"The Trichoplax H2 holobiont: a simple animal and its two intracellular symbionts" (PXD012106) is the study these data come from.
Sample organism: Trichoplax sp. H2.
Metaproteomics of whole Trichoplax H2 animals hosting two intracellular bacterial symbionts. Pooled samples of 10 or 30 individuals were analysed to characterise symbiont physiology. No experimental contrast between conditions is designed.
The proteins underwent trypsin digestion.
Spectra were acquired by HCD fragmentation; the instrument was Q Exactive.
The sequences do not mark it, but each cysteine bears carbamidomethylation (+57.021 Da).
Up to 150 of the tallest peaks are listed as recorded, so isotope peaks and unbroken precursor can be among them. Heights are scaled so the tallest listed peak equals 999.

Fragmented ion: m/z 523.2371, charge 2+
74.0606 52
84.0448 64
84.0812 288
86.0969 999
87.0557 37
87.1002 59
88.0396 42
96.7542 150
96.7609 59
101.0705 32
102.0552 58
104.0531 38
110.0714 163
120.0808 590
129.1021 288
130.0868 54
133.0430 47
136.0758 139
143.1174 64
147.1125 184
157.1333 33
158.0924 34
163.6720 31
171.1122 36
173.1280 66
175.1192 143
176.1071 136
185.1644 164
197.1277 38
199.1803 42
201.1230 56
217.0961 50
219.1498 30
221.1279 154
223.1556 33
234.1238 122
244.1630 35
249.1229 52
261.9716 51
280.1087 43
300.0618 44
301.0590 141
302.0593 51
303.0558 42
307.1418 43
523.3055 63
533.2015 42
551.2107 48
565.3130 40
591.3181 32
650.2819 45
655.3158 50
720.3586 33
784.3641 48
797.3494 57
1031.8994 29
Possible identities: {"FTFVEDCK": "99%"}
Elemental formula: C47H68N10O15S
Calculated mass: 1044.4586 Da
Explained intensity: 38%
Bonds covered: 5 of 7
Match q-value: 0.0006
Observed mass: 1044.460 Da
Stretches of unproven order: F1-T2, E5-D6
Explained peaks: 74.0606 [imm(T)] | 84.0448 [imm(E-H2O)] | 84.0812 [imm(K-NH3)] | 88.0396 [imm(D)] | 102.0552 [imm(E)] | 120.0808 [imm(F)] | 129.1021 [y1-H2O] | 130.0868 [y1-NH3] | 133.0430 [imm(C(cam))] | 147.1125 [y1] | 221.1279 [a2] | 249.1229 [b2] | 307.1418 [y2] | 533.2015 [y4-H2O] | 551.2107 [y4] | 650.2819 [y5] | 797.3494 [y6]